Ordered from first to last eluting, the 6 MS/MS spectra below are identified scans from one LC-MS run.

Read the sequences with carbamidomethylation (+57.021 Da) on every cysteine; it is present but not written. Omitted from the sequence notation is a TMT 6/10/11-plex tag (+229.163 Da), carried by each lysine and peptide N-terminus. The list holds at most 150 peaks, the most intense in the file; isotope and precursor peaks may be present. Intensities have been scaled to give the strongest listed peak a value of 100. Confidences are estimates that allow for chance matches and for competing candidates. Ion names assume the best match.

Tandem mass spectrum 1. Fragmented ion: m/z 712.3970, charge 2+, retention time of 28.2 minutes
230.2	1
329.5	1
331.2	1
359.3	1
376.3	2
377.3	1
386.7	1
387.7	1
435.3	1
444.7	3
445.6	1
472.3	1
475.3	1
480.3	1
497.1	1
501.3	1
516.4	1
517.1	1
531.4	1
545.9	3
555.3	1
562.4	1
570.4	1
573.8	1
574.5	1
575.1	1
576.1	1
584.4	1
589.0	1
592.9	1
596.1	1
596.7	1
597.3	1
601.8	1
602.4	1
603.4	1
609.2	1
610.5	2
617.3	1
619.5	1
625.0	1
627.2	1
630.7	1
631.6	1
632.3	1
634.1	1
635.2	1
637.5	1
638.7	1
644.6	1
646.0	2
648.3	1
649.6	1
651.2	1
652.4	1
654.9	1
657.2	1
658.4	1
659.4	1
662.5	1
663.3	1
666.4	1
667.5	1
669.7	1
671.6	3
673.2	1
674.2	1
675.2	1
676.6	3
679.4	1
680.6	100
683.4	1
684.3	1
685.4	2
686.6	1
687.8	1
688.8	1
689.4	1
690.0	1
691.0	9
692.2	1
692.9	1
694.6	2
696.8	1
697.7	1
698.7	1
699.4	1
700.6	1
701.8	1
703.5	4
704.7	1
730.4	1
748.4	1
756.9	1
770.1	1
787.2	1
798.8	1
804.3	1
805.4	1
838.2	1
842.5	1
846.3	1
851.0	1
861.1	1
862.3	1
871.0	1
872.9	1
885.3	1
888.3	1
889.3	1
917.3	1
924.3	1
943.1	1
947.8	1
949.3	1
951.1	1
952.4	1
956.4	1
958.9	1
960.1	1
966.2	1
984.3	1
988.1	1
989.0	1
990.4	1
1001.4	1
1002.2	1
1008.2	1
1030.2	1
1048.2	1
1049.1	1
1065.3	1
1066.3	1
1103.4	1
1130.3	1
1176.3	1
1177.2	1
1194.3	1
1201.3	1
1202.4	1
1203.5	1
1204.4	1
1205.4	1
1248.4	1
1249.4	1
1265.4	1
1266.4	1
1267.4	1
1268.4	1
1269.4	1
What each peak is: 676.6 y4, 703.5 parent-H2O++
Candidate: EIM[Oxidation]ENSVK, 90%
Precursor error: +0.0 ppm | Protein's organism: Homo sapiens | Order not fixed by the main ion series: E1-E4, N5-K8

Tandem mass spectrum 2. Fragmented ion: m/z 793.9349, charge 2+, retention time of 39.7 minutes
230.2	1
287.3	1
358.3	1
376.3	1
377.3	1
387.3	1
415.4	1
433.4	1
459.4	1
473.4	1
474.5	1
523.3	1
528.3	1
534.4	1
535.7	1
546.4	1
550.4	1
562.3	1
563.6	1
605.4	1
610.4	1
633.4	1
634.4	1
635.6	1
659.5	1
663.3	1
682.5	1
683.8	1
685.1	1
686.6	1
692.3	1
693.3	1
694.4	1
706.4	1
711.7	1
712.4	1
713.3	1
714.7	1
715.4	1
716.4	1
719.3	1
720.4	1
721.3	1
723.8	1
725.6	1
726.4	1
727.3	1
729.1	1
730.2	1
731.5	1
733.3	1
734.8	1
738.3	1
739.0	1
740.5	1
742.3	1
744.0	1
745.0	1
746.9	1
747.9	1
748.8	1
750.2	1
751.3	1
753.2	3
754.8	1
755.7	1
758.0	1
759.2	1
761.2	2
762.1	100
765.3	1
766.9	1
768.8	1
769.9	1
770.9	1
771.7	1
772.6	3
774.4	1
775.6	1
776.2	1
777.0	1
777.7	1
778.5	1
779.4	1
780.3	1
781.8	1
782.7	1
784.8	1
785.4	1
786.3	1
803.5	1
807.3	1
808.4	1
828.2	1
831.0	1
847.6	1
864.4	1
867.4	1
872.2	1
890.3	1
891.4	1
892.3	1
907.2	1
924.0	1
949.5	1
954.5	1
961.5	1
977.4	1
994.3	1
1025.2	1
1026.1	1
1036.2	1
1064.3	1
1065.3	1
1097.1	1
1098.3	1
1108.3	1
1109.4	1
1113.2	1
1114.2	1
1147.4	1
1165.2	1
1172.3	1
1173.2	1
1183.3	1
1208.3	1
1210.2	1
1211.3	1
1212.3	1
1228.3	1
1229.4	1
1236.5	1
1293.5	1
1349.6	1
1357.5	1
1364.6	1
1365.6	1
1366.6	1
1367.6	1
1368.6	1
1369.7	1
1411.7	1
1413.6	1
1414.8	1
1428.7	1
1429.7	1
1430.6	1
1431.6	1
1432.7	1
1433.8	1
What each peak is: no ion series assigned
Candidate: GQFASSGLSM[Oxidation]K, 90%
Precursor error: +0.8 ppm | Protein's organism: Homo sapiens | Order not fixed by the main ion series: G1-K11

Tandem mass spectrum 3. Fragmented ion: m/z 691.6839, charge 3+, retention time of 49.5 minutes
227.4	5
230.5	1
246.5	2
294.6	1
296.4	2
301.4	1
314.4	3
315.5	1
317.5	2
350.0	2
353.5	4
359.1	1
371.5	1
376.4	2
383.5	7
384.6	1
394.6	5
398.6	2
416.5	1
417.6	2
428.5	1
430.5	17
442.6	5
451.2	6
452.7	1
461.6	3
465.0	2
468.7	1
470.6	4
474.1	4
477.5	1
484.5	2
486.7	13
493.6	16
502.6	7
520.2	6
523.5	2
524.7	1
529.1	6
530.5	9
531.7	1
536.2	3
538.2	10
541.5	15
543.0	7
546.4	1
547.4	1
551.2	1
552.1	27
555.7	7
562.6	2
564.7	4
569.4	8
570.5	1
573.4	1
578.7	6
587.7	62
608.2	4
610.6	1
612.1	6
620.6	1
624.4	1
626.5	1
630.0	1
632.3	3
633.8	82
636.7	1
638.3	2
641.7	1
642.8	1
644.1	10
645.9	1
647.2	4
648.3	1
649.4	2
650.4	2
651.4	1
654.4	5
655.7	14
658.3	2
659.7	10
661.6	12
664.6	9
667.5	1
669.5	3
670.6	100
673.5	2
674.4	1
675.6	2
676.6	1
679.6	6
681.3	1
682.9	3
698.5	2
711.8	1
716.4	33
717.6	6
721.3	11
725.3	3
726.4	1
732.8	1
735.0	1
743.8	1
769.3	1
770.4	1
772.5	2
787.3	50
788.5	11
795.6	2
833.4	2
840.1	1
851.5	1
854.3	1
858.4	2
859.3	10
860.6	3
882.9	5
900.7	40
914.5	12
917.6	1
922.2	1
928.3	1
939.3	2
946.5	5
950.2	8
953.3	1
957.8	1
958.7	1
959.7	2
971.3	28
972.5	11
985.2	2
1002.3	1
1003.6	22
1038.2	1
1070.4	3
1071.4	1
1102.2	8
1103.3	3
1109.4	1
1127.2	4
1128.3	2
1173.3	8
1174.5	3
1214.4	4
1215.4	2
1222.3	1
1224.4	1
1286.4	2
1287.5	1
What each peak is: 246.5 y2 +AR, 383.5 y3 +H, 530.5 y4 +F, 716.4 y6 +EG, 787.3 y7 +A, 900.7 y8 +L, 536.2 y10++ +VA, 564.7 y11++ +G, 608.2 y12++ +S, 721.3 y14++ +PE, 633.8 b4, 430.5 b6++ +PE, 946.5 b7 +S, 1003.6 b8 +G, 552.1 b9++ +V, 644.1 b11++ +AL, 679.6 b12++ +A, 914.5 b16++, 950.2 b17++ +A, 670.6 b12-H2O++, 486.7 y9++ or b3, 587.7 b10++ or y5, 384.6 y3 isotope, 531.7 y4 isotope, 717.6 y6 isotope, 788.5 y7 isotope
Candidate: AQGM[Oxidation]PESGVALAEGFHAR, 99%
Precursor error: -0.6 ppm | Protein's organism: Homo sapiens | Order not fixed by the main ion series: A1-M4, P5-E6, E13-G14

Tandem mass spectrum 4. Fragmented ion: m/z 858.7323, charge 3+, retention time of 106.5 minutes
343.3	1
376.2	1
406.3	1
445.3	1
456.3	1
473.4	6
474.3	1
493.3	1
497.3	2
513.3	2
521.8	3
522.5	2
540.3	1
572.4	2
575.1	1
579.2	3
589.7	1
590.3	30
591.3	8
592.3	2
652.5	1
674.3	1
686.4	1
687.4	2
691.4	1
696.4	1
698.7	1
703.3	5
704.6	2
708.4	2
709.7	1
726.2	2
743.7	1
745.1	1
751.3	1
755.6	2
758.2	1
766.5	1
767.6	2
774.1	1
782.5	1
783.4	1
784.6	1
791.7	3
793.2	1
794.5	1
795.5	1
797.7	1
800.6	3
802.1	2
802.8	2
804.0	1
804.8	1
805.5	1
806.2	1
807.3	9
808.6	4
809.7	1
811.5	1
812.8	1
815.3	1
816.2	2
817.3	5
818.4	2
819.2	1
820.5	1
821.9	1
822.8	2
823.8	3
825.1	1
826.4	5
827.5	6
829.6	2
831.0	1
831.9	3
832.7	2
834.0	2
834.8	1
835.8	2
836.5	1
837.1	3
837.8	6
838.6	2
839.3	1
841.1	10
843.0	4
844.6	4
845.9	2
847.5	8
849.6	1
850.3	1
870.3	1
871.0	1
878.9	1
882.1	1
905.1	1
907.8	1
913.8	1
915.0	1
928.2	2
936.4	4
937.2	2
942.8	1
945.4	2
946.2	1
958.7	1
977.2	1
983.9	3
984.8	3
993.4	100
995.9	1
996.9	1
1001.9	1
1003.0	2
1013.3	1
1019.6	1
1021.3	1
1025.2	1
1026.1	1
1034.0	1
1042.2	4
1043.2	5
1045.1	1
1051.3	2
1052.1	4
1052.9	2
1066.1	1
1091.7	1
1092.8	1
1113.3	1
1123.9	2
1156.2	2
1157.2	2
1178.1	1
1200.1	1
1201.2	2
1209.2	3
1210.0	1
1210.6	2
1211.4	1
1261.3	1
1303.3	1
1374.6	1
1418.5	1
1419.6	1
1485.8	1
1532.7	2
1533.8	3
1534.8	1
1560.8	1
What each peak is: 590.3 y6, 703.3 y7 +L, 817.3 y8 +N, 473.4 y9++ +Q, 521.8 y10++ +P, 807.3 b5, 993.4 b6 +W, 1532.7 b10, 936.4 b13++ +PQN, 983.9 b14-H2O++, 591.3 y6 isotope, 818.4 y8 isotope, 1533.8 b10 isotope
Candidate: EDSFVWYM[Oxidation]DNPQNLPSGSSR, 98%
Precursor error: +2.1 ppm | Protein's organism: Homo sapiens | Order not fixed by the main ion series: E1-V5, Y7-N10, P15-R20

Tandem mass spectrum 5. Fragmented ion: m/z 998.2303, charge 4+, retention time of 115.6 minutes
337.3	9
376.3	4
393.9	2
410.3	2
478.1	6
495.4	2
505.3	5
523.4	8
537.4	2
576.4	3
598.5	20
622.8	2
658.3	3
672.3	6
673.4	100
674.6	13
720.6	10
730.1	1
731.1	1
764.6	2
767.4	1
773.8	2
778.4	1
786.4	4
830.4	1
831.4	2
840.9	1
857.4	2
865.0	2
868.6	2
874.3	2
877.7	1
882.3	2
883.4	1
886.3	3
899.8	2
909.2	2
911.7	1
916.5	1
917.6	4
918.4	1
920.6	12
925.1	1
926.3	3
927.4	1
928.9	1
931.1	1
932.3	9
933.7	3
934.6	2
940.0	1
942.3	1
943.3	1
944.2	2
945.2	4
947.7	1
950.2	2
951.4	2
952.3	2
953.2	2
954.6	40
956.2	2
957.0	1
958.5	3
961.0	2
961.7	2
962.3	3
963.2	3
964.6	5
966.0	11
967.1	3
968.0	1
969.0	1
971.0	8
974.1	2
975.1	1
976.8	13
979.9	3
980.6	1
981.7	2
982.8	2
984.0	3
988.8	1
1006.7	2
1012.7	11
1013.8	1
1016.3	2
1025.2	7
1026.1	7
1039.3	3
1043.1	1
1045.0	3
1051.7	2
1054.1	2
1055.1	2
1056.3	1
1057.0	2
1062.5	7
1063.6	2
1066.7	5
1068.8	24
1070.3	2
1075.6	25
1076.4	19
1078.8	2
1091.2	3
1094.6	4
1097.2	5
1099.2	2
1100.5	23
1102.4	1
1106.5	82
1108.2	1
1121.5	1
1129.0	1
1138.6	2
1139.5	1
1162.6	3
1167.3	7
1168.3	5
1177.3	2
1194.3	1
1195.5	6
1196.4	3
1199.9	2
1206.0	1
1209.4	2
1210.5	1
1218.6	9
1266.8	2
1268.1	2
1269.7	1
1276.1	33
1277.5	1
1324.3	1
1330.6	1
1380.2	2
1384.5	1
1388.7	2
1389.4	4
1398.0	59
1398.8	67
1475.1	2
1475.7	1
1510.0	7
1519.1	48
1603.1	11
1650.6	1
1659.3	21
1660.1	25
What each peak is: 376.3 y1 +K, 505.3 y2 +E, 576.4 y3 +A, 673.4 y4 +P, 337.3 y4++, 786.4 y5 +I, 954.6 y7 +PA, 598.5 y10++ +PGS, 720.6 y12++ +PF, 920.6 y16++, 537.4 b8++, 622.8 b11++ +GGG, 658.3 b12++ +A, 1218.6 b25++, 1276.1 b26++ +D, 1398.0 b28++ +PF, 1519.1 b31++ +PGS, 1603.1 b33++ +PA, 1659.3 b34++ +I
Candidate: DFCVHGGAGGGAGSSGGSSSQTPSTDPFPGSPAIPAEK, 99%
Precursor error: +0.4 ppm | Protein's organism: Homo sapiens | Order not fixed by the main ion series: D1-A8, G13-T22, P23-T25, P27-F28, P29-S31, P32-A33

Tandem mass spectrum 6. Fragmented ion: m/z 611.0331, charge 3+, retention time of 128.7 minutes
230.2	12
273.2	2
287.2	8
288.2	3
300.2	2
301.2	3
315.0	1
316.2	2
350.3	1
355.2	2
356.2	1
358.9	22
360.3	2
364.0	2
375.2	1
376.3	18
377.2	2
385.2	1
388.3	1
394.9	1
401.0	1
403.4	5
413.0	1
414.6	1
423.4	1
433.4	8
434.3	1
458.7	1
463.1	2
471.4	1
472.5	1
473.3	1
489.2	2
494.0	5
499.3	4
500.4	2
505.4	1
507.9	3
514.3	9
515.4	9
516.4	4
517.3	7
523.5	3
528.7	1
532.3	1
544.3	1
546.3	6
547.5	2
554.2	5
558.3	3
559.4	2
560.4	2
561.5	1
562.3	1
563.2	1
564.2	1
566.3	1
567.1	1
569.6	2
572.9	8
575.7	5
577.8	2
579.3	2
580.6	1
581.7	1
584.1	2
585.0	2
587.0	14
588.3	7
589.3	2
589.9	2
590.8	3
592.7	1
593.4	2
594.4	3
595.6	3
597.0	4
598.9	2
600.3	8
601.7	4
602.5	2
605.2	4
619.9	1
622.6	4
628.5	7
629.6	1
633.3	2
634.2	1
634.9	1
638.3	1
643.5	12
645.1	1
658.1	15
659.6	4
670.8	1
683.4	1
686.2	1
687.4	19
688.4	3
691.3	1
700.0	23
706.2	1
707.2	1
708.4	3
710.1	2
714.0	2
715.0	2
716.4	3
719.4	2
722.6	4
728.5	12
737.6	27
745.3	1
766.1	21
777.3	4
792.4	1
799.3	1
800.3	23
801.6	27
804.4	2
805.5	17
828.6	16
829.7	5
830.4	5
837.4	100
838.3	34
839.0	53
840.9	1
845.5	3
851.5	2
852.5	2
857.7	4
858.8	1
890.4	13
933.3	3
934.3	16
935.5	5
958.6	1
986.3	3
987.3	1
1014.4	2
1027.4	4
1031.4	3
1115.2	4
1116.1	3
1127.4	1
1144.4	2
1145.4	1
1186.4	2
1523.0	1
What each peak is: 376.3 y1 +K, 716.4 y4 +ALR, 358.9 y4++, 845.5 y5 +E, 572.9 y7++ +LW, 622.6 y8++ +V, 658.1 y9++ +A, 722.6 y10++ +E, 766.1 y11++ +S, 301.2 b1 +A, 517.3 b3 +SE, 588.3 b4 +A, 687.4 b5 +V, 800.3 b6 +L, 494.0 b7++ +W, 558.3 b8++ +E, 728.5 b11++ +ALR, 514.3 y2-H2O, 628.5 y3-NH3, 828.6 y5-NH3, 499.3 b3-H2O, 377.2 y1 isotope, 589.3 b4 isotope, 629.6 y3-NH3 isotope, 688.4 b5 isotope, 829.7 y5-NH3 isotope
Candidate: ASEAVLWEALRK, 99%
Precursor error: +0.3 ppm | Order not fixed by the main ion series: A9-R11

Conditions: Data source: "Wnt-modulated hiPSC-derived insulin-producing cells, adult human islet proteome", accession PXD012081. Species sampled: Homo sapiens. Conditions of this sample: run type: fraction series; material: hiPSC-derived pancreatic endocrine cells and adult pancreatic islets (mixed in TMT pool); extract: basic pH reversed-phase peptide fraction. For digestion, trypsin was used. Recorded with CID fragmentation (instrument: Orbitrap Fusion). The fragment scans are low resolution (about ±0.5 m/z).